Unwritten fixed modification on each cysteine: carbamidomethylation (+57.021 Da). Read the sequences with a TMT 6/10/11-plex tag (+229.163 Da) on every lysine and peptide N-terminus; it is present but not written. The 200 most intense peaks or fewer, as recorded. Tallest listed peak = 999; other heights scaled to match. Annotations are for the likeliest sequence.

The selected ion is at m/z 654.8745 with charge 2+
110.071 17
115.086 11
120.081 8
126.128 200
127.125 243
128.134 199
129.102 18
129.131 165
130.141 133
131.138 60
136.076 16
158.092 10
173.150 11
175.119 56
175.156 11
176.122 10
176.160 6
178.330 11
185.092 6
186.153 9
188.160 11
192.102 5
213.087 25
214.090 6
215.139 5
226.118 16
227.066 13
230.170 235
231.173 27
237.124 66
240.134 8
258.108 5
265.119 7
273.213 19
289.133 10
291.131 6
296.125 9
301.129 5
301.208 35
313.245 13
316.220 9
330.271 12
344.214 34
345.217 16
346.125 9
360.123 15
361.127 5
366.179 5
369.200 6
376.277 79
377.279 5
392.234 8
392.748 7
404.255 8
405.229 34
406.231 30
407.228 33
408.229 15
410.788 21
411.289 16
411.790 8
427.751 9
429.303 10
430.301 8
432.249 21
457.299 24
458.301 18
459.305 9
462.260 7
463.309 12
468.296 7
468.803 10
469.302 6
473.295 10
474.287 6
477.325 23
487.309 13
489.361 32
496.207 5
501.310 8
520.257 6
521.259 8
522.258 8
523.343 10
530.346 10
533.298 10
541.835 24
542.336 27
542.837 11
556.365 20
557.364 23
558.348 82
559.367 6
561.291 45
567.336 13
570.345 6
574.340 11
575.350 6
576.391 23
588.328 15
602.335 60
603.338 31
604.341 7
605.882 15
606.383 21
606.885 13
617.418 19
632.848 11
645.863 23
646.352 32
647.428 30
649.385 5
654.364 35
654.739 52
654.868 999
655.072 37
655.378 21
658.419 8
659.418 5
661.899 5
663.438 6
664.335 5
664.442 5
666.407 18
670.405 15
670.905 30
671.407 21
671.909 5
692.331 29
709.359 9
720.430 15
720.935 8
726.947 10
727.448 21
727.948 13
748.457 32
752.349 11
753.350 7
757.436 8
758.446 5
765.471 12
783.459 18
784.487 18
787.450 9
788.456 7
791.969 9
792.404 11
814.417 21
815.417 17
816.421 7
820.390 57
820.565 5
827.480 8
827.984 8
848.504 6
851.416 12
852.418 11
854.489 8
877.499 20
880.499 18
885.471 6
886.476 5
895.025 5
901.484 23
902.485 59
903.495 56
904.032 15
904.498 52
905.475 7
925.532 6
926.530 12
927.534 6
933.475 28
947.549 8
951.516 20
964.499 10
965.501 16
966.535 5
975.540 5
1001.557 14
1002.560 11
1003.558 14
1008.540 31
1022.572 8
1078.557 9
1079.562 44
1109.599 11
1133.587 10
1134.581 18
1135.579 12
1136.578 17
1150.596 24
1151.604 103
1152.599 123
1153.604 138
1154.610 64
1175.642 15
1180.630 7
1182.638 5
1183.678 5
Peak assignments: y_1 +K at 376.277; y_2 +I at 489.361; y_3 +Q at 617.418; y_4 +M at 748.457; y_5 +E at 877.499; y_6 +M at 1008.540; b_1 +A at 301.208; b_2 +M at 432.249; b_3 +E at 561.291; b_4 +M at 692.331; b_5 +Q at 820.390; b_6 +I at 933.475; a_1 at 273.213; a_2 at 404.255; a_3 at 533.298; a_4 at 664.335; a_6 at 905.475; intact tag at 230.170; reporter at 126.128; reporter at 127.125; reporter at 128.134; reporter at 129.131; reporter at 130.141; reporter at 131.138; intact tag isotope at 231.173; y_1 isotope at 377.279
Plausible peptides:
  AMEMQIK [0.99]
Modifications: only the fixed ones
Chemical formula: C51[13C]8H103N11[15N]2O15S2
Monoisotopic mass: 1307.7347 Da
Matched intensity: 31%
Backbone bonds with an ion: 6 of 6
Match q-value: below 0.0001
Source protein: Serine/threonine-protein kinase TAO3 (TAOK3, Q9H2K8)
Organism: Homo sapiens
Neutral mass: 1307.734 Da
Residues the ladder does not order: none
Probable co-eluting peptide: NLVTEDVMR [z=2] - y_1 at 175.119; y_3 at 405.229; b_2 at 457.299; y_4 at 520.257; b_3 at 556.365; b_6 at 901.484

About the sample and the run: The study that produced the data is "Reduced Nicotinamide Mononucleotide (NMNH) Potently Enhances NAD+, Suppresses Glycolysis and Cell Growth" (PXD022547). The analysed material came from Homo sapiens. Experimental condition: material: cultured cells. Digestion: trypsin. Fragmentation: HCD; instrument: Orbitrap Fusion Lumos.